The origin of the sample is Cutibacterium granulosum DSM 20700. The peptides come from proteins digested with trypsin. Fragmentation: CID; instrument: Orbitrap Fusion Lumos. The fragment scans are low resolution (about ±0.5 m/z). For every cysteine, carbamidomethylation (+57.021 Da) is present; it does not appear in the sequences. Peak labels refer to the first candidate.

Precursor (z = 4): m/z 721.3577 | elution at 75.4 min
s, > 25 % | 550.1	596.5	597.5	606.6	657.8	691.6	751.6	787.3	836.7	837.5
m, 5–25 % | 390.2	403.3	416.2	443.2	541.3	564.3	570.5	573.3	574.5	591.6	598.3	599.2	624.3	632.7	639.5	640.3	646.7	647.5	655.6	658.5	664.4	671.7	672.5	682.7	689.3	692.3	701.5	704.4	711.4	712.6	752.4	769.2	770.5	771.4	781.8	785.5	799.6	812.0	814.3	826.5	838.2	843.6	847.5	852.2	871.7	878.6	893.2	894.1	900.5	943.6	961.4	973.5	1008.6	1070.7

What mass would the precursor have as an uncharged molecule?
That works out to 2881.402 Da: (m/z − 1.00728) × 4.

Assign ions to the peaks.
y3 +IDR at 403.3; y11²⁺ at 657.8; y13²⁺ +GM at 751.6; y14²⁺ +A at 787.3; y15²⁺ +V at 836.7; y16²⁺ +I at 893.2; y17²⁺ +T at 943.6; b11²⁺ at 606.6; b13²⁺ +VA at 691.6; b15²⁺ +GM at 785.5; b16²⁺ +G at 814.3; b17²⁺ +E at 878.6; y4 or b10²⁺ at 550.1

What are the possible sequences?
VHTDEETGQTIVAGMGELHLDVFIDR - near certain

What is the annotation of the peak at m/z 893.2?
m/z 893.2 is assigned as y16²⁺, that is, the last 16 residues (IVAGMGELHLDVFIDR), charge 2+.

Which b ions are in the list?
b11, b13, b15, b16 and b17.